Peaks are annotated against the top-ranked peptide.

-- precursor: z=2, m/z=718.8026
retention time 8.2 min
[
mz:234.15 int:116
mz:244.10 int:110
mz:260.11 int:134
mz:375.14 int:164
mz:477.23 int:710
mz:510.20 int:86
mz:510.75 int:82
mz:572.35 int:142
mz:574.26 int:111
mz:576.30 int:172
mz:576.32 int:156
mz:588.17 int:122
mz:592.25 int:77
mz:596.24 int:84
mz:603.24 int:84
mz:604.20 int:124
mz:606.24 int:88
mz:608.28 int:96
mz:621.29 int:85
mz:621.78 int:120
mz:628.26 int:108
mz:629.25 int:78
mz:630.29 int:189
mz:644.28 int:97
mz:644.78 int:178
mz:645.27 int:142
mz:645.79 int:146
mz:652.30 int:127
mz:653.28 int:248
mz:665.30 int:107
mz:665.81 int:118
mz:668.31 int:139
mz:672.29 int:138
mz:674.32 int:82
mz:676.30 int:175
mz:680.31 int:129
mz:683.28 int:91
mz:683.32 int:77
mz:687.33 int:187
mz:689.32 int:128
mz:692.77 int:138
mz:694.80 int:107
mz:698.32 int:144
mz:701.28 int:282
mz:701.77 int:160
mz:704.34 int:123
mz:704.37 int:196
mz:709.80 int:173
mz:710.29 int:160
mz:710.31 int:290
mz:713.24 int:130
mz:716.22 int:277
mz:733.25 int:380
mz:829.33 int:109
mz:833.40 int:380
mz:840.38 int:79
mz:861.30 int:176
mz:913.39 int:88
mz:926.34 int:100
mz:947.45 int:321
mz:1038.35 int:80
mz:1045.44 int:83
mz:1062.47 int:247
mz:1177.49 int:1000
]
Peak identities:
234.15,y2
477.23,y4
576.30,y5
704.37,y6
833.40,y7
947.45,y8
1062.47,y9
1177.49,y10
653.28,y11^2
260.11,b2
375.14,b3
604.20,b5
733.25,b6
861.30,b7
687.33,y6-NH3
1045.44,y9-NH3
644.28,y11-H2O^2
644.78,y11-NH3^2
716.22,b6-NH3
709.80,precursor-H2O^2
710.29,precursor-NH3^2
First choice: MQDDNEQVE[Carbamidomethyl]GSK - low / MQDDNEQVEGSK[Carbamidomethyl] - very low
The doubt is over which residue is modified.

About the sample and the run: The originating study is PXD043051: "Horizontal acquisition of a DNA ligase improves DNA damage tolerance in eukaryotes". Organism: Adineta vaga. Sample conditions: material: whole animal soluble protein extract. The proteins were cleaved with trypsin. Instrument: timsTOF Pro.